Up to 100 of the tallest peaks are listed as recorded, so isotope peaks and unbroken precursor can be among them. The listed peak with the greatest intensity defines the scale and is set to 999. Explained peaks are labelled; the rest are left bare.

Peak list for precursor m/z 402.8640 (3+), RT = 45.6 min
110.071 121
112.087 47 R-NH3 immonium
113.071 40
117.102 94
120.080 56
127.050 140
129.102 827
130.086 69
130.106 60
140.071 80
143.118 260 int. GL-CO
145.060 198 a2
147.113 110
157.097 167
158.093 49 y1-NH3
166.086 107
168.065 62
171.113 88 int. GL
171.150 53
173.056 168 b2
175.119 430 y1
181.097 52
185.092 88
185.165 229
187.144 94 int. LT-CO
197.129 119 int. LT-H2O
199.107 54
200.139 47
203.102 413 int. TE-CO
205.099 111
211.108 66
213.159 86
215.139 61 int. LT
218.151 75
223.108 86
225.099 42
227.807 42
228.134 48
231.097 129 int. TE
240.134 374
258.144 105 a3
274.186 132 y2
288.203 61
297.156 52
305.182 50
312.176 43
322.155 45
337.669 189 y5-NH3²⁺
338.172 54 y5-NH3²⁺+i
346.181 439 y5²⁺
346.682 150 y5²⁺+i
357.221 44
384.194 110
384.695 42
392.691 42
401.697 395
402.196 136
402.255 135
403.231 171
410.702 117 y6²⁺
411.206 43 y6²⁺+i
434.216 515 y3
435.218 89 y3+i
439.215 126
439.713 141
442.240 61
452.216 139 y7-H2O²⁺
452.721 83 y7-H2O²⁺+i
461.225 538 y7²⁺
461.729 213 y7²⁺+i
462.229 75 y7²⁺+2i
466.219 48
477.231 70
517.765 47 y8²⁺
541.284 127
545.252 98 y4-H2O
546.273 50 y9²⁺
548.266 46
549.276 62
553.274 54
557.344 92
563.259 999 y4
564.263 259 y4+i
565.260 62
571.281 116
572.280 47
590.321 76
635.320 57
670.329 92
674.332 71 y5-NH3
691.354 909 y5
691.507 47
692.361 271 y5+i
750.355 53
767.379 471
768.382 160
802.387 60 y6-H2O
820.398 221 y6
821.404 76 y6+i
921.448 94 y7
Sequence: DGLTEKEC[+57.0215]VR (prob. 99%)
Modifications: carbamidomethylation on C8; Formula: C48H83N15O19S; Calculated mass: 1205.5710 Da; Precursor error: -0.7 ppm; Intensity explained: 55%; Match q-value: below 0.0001; Source protein: DNA (cytosine-5)-methyltransferase 1 (Dnmt1, P13864); Location: 34-43; Observed mass: 1205.570 Da

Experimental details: organism=Mus musculus. FASP digestion (TCEP reduction, iodoacetamide alkylation, trypsin/LysC), C18 StageTip desalting; nanoLC on 50 cm C18 column, 150 min gradient, Orbitrap Exploris 480, data-dependent HCD acquisition, label-free quantification. Enzymatic digestion was performed using trypsin. Spectra were recorded on Orbitrap Exploris 480 using HCD fragmentation.